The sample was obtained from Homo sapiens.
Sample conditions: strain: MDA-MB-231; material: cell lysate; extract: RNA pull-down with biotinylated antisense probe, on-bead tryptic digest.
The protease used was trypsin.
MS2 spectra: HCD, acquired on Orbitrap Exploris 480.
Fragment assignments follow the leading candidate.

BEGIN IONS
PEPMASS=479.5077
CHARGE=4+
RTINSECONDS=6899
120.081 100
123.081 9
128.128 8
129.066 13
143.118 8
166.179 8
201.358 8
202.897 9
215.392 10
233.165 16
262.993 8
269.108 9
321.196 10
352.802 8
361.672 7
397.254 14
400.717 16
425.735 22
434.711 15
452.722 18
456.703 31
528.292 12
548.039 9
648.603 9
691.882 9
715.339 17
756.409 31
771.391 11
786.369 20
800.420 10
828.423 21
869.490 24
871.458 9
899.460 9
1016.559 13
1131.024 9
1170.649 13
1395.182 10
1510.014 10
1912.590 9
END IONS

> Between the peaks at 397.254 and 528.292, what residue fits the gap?
Spacing 131.038 -> methionine (M), residue mass 131.040.

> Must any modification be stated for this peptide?
Negative.

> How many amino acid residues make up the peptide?
Number of residues: 17.

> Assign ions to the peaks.
120.08: Imm-F
129.07: b2
269.11: internal-MH
321.20: y5²⁺
397.25: y3
528.29: y4
756.41: y6
786.37: b8
828.42: b15²⁺
869.49: y7
871.46: a9
899.46: b9
1016.56: y8

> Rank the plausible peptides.
AGDLRDTGIFLDLMHLK
Estimated probability: 99%

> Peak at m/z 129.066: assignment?
m/z 129.066 is due to b2, that is, the first 2 residues (AG), charge 1+.

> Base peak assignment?
At m/z 120.081 the ion is Imm-F, which denotes the immonium ion of phenylalanine.

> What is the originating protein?
X-ray repair cross-complementing protein 6 (XRCC6, P12956), residues 190 to 206.